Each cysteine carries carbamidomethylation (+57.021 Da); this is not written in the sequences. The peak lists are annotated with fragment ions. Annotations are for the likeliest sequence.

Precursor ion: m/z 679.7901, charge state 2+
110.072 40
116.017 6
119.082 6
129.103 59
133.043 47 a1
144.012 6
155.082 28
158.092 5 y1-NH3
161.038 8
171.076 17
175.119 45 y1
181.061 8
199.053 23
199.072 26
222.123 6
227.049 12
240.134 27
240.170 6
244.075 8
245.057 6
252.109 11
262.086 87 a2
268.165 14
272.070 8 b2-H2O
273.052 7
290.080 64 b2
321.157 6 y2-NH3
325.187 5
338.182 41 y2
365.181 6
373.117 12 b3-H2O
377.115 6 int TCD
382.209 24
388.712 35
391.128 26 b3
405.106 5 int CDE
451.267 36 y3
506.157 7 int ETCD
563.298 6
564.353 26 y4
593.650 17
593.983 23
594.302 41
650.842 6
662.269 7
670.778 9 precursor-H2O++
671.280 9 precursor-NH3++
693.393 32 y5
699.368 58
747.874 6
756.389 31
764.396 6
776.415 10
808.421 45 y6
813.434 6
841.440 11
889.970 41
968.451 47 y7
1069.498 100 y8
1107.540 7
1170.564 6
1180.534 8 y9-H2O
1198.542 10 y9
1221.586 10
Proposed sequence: CETCDEIIYR
Match probability: 99%
PTMs: only the fixed ones; Elemental formula: C55H87N15O21S2; Precursor error: +1.0 ppm; Share of listed intensity explained: 50%; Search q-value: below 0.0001; From protein: Acetyl-coenzyme A carboxylase carboxyl transferase subunit beta (accD, Q1D8V2); Location: 32-41; Taxon: Myxococcus xanthus

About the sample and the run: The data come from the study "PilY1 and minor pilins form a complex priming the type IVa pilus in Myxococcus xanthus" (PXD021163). The analysed material came from Myxococcus xanthus DK 1622. Experimental condition: strain: DK1622 derivative. Digestion was done with trypsin. Source instrument: Q Exactive.